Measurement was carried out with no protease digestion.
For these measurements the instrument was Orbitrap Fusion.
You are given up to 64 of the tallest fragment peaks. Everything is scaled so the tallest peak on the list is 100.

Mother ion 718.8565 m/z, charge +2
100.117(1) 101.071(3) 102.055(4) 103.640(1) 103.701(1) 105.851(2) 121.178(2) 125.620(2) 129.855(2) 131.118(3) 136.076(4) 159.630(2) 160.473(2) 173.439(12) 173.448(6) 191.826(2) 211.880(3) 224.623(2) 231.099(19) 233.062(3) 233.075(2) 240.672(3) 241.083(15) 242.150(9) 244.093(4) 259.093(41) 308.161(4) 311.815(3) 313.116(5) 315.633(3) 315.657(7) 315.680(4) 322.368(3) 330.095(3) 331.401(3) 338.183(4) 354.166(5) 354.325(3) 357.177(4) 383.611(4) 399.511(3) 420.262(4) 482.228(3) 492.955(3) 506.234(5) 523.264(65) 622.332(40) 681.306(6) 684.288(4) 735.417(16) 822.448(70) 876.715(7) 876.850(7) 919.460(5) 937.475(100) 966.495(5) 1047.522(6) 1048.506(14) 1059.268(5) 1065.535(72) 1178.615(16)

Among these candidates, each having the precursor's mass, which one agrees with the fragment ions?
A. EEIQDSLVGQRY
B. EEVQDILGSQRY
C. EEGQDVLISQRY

Final answer: A, EEIQDSLVGQRY.

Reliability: almost certain, 99%
Interpreted peaks:
y2: 338.183
y4: 523.264
y5: 622.332
y6: 735.417
y7: 822.448
y8: 937.475
y9: 1065.535
y10: 1178.615
b2: 259.093
y4-NH3: 506.234
y8-H2O: 919.460
y9-H2O: 1047.522
y9-NH3: 1048.506
b2-H2O: 241.083
b3-H2O: 354.166
b4-H2O: 482.228
b6-H2O: 684.288
a1: 102.055
a2: 231.099
int. IQ: 242.150
int. QD: 244.093
int. IQD: 357.177
immonium Q: 101.071
immonium Y: 136.076